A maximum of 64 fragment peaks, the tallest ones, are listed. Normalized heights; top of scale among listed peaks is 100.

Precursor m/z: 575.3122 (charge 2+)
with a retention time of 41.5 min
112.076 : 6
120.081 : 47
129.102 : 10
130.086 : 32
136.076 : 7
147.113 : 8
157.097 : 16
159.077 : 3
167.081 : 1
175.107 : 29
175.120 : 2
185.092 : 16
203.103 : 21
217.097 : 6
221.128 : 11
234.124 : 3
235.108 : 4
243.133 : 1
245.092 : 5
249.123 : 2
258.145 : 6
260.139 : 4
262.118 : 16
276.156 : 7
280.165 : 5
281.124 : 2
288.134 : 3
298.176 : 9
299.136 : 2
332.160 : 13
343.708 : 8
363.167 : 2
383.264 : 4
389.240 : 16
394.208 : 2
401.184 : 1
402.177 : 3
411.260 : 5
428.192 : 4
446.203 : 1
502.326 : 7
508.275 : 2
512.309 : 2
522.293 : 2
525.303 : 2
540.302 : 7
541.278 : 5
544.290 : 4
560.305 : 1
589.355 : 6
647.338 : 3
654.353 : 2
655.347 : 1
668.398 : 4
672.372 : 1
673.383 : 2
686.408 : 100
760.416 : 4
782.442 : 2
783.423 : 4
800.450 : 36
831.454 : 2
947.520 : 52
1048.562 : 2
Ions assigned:
y1 +K: 147.113
y2 +E: 276.156
y3 +L: 389.240
y4 +I: 502.326
y5 +S: 589.355
y6 +P: 686.408
y6²⁺: 343.708
y7 +N: 800.450
y8 +F: 947.520
y9 +T: 1048.562
b2 +TT: 203.103
y1-H2O: 129.102
y1-NH3: 130.086
y2-H2O: 258.145
y6-H2O: 668.398
y7-H2O: 782.442
y7-NH3: 783.423
b2-H2O: 185.092
b3-H2O: 332.160
b4-H2O: 446.203
a2: 175.107
TF-CO internal: 221.128
FN-CO internal: 234.124
LE internal: 243.133
TF internal: 249.123
FN internal: 262.118
PSI-H2O internal: 280.165
NPS-H2O internal: 281.124
PSI internal: 298.176
NPS internal: 299.136
TFN internal: 363.167
PSIL internal: 411.260
PSILE internal: 540.302
Imm-F: 120.081
Possible peptides:
* TTFNPSILEK [99%]
PTMs: none | Elemental formula: C52H84N12O17 | Theoretical neutral mass: 1148.6077 Da | Precursor error: +1.8 ppm | Protein match: Alpha-N-acetylneuraminate alpha-2,8-sialyltransferase ST8SIA3 (ST8SIA3, O43173) | Location: 208-217

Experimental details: The sample originates from Homo sapiens. The experiment used HCD for fragmentation.